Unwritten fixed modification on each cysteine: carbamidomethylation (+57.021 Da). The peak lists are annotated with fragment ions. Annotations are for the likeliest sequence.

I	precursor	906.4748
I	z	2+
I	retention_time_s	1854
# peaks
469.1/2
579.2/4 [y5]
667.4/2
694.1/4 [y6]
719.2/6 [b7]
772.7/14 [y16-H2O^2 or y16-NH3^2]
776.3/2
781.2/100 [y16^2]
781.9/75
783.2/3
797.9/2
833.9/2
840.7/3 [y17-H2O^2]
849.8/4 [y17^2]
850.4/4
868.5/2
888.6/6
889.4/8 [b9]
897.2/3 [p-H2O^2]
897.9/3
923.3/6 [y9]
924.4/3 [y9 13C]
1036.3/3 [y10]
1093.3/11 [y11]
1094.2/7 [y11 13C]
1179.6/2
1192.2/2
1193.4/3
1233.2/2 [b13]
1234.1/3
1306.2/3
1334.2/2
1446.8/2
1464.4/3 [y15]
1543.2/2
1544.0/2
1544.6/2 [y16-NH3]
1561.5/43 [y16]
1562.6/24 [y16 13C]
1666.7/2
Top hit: IHPGTNVGIGGDDTLFAK - 0.99
Monoisotopic mass: 1810.9214 Da; Intensity explained: 67%; Bond coverage: 8 of 17; Protein: Large ribosomal subunit protein bL27 (rpmA, A0A2T5IR69); Protein positions: 53-70; Measured neutral mass: 1810.935 Da

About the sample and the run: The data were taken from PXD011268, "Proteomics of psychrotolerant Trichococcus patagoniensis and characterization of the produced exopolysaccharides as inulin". Sample species: Trichococcus patagoniensis. Proteolysis was carried out with trypsin. Fragment spectra were generated by CID and measured on LTQ Orbitrap. Fragment m/z values are accurate only to about 0.5.